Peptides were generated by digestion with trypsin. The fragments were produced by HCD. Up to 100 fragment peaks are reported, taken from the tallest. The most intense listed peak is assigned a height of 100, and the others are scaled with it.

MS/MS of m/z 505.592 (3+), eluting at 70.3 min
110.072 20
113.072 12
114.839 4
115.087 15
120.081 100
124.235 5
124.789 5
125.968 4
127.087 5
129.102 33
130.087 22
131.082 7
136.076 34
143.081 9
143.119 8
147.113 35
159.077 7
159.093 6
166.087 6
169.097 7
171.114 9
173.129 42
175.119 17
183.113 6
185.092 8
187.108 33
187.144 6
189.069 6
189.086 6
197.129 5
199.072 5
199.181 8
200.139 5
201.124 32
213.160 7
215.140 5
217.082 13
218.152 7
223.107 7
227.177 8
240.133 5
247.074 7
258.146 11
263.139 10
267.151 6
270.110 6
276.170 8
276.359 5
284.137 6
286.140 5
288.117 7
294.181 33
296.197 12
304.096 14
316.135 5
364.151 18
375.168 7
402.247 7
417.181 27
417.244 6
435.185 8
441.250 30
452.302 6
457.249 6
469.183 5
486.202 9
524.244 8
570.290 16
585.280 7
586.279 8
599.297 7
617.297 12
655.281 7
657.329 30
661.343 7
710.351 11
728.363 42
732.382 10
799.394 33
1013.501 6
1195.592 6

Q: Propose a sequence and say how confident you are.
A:
1. ISIGMDVAASEFFK (prob. 0.99)

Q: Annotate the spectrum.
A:
147.113,y1
294.181,y2
441.250,y3
570.290,y4
657.329,y5
728.363,y6
799.394,y7
1013.501,y9
201.124,b2
617.297,b6
129.102,y1-H2O
130.087,y1-NH3
276.170,y2-H2O
710.351,y6-H2O
183.113,b2-H2O
296.197,b3-H2O
173.129,a2
115.087,int. AA-CO
131.082,int. AS-CO
143.081,int. AA
143.119,int. IG-CO
159.077,int. AS
171.114,int. IG
189.069,int. GM
189.086,int. SE-CO
199.072,int. SE-H2O
217.082,int. SE
240.133,int. SIG-H2O
247.074,int. MD
258.146,int. SIG
270.110,int. ASE-H2O
286.140,int. DVA
288.117,int. ASE
304.096,int. GMD
364.151,int. SEF
417.181,int. IGMD
435.185,int. ASEF
120.081,imm F

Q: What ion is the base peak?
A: The annotation at m/z 120.081 is imm F, which stands for the immonium ion of phenylalanine.

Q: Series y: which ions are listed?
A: y1, y2, y3, y4, y5, y6, y7 and y9.

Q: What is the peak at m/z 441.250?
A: Ion y3 is the peak at m/z 441.250: the last 3 residues (FFK), charge 1+.

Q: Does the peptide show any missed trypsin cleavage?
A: No site was missed.